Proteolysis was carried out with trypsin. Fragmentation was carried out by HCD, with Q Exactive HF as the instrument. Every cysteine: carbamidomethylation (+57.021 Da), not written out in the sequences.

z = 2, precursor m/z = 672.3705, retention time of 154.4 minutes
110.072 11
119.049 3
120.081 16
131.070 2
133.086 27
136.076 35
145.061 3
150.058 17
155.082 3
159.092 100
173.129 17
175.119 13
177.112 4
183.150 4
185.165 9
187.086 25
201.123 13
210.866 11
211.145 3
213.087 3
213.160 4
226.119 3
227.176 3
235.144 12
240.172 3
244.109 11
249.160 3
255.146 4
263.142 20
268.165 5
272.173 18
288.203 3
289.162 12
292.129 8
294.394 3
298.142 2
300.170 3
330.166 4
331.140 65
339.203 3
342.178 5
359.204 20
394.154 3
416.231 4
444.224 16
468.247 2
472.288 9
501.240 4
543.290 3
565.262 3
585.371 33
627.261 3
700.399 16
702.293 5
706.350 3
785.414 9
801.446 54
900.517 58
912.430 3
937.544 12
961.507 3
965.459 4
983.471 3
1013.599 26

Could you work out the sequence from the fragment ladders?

Neutral mass 1342.726 Da (precursor m/z 672.3705, 2+).

y series, C-terminal residue first, counted from water plus a proton (19.018):
y1 175.119: +156.101 = R
y2 272.173: +97.054 = P
y3 359.204: +87.031 = S
y4 472.288: +113.084 = L/I
y5 585.371: +113.083 = L/I
y6 700.399: +115.028 = D
y7 801.446: +101.047 = T
y8 900.517: +99.071 = V
y9 1013.599: +113.082 = L/I
Delta (MH+ - last y): 330.13 = an unassigned stretch

Stepping through the b ions from the N-terminus, beginning from a proton (1.007):
b2 145.061: +144.054 = a gap that could be G + S
b3 331.140: +186.079 = W
b4 444.224: +113.084 = L/I
b5 543.290: +99.066 = V

What the steps support is <144.054>WLVTDLLSPR; they leave the rest open. Read L as L or I.

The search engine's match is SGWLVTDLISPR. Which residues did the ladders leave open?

144.054: SG, 144.053 by calculation
The peptide's calculated mass is 1342.725 Da.

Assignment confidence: 99%
Matched peaks: b2 = 145.061; imm W = 159.092; int VT-CO = 173.129; y1 = 175.119; int LV-CO = 185.165; int VT = 201.123; int LV = 213.160; int LI = 227.176; int GW = 244.109; y2-NH3 = 255.146; y2 = 272.173; int WL = 300.170; int TDL = 330.166; b3 = 331.140; y3-NH3 = 342.178; y3 = 359.204; a4 = 416.231; b4 = 444.224; y4 = 472.288; b5 = 543.290; y5 = 585.371; y6 = 700.399; y7 = 801.446; y8 = 900.517; y9 = 1013.599